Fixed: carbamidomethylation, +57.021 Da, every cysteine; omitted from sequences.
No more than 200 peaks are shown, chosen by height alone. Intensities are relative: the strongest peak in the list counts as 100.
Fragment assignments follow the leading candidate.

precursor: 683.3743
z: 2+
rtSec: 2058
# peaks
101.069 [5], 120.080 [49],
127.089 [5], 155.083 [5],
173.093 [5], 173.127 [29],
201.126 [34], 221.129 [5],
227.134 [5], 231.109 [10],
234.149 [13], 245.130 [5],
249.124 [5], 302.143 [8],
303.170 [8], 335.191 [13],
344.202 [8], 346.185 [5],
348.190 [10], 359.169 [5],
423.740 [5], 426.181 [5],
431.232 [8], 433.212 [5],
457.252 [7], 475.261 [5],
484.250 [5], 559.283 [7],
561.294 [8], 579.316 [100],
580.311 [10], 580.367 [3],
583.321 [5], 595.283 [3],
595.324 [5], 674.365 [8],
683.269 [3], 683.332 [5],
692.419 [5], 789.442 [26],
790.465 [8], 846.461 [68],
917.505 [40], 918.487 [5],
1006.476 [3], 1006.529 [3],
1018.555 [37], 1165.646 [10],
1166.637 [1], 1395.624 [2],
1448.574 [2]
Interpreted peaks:
y2+ +SK	234.149
y3+ +T	335.191
y5+ +PF	579.316
y7+ +PL	789.442
y8+ +G	846.461
y8++	423.740
y9+ +A	917.505
y10+ +T	1018.555
y11+ +F	1165.646
y11++	583.321
b2+ +SL	201.126
b3+ +F	348.190
y5-H2O+	561.294
b4-H2O+	431.232
b6-H2O+	559.283
a2+	173.127
parent-H2O++	674.365
int GP	155.083
int TA	173.093
int FT-CO	221.129
int PF	245.130
int FT	249.124
immonium F	120.080
Peptide: SLFTAGPLPFTSK (confidence 0.99)
PTMs: none
Calculated mass: 1364.7340 Da
Matched intensity: 77%
Bonds covered: 8 of 12
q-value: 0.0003
Protein match: Protein argonaute 5 (LOC101513622, A0A1S2YKB6)
Position in protein: 188-200
Organism: Cicer arietinum
Neutral mass: 1364.734 Da
Order not shown by the fragments: S1-L2, P7-L8, P9-F10, S12-K13

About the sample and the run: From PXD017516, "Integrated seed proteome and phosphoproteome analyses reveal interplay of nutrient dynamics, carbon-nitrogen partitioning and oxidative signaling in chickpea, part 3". The biological material was derived from Cicer arietinum. Enzymatic digestion was performed using trypsin. Mass spectrometer: TripleTOF 6600.